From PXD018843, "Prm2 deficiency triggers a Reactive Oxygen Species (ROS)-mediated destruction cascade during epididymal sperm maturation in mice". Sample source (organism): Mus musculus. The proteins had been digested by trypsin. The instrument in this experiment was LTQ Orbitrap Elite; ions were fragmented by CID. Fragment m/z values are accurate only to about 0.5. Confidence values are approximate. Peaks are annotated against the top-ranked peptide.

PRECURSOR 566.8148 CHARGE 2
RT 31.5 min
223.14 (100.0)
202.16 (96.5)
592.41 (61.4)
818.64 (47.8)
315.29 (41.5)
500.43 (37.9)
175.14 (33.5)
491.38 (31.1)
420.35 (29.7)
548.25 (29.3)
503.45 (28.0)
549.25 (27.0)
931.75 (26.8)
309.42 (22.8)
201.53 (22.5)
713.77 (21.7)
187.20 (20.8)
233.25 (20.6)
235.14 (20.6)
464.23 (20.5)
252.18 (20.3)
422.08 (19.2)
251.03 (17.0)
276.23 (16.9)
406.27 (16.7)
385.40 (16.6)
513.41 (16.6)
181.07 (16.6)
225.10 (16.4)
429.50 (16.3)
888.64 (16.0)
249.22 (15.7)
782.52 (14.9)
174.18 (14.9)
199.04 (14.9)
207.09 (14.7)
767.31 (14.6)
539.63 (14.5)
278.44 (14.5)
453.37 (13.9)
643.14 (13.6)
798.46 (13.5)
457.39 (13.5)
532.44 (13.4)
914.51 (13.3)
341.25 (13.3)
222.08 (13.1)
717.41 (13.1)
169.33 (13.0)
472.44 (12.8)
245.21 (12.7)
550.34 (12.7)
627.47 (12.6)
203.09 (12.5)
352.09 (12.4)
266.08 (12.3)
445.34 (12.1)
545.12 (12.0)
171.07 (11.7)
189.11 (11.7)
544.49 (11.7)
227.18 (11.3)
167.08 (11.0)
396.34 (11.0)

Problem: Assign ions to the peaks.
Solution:
ion	m/z
y4	420.35
y5 +A	491.38
y6 +T	592.41
y8 +LL	818.64
y9 +I	931.75
b2 +SN	202.16
b3 +I	315.29
y2-17	245.21
b8-18	782.52
a2	174.18

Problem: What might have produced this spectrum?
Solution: SNILLTASADK (good, 95%)